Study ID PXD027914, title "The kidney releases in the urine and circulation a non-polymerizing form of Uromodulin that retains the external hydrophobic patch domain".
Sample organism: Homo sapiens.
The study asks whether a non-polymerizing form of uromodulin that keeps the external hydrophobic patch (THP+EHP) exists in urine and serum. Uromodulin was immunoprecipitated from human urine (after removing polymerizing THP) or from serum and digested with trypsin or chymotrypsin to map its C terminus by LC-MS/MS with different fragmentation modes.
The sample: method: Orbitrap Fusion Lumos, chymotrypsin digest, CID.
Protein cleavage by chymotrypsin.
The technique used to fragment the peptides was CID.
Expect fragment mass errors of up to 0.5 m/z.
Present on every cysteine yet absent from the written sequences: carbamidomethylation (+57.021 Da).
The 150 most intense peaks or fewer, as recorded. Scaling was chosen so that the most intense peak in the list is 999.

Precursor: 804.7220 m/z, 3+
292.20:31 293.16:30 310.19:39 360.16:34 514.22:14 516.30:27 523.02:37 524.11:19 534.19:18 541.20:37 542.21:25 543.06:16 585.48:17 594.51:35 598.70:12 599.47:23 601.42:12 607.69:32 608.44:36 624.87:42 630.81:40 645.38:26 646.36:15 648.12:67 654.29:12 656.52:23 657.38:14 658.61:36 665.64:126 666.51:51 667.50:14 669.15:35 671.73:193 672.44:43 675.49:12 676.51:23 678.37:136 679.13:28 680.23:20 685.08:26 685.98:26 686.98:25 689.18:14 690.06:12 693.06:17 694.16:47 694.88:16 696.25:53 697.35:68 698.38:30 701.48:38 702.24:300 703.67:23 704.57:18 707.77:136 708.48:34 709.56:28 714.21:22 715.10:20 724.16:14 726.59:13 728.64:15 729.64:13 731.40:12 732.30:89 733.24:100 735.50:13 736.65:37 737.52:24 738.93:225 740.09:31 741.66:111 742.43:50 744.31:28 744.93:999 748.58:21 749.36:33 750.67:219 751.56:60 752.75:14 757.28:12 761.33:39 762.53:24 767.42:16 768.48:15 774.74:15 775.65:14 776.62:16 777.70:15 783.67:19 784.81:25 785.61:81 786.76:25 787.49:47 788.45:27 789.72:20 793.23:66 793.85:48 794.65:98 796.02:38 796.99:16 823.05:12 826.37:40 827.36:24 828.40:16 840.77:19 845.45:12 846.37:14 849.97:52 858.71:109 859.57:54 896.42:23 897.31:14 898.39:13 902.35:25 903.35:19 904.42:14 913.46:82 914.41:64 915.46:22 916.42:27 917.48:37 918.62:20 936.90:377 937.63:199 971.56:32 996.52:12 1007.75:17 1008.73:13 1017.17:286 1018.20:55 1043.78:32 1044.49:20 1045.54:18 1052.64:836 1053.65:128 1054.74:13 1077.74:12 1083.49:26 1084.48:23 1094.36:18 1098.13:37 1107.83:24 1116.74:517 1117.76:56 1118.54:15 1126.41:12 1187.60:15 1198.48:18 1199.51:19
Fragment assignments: y2 = 310.19 | y4 = 541.20 | y5 = 697.35 | y6 = 826.37 | y7 = 913.46 | b7 = 702.24 | b9 = 916.42 | b10 = 1044.49 | b13++ = 665.64 | b15++ = 750.67 | b17++ = 858.71 | b18++ = 936.90 | b19+++ = 678.37 | b15-H2O++ = 741.66 | y5 isotope = 698.38 | y6 isotope = 827.36
Shortlist:
1. AGTNKETTIQGLDGLSERCAQY (confident, 99%)
Modifications: only the fixed ones
Molecular formula: C99H162N30O38S
Calculated mass: 2411.1387 Da
Share of listed intensity explained: 20%
Bonds covered: 10 of 21
Measured neutral mass: 2411.144 Da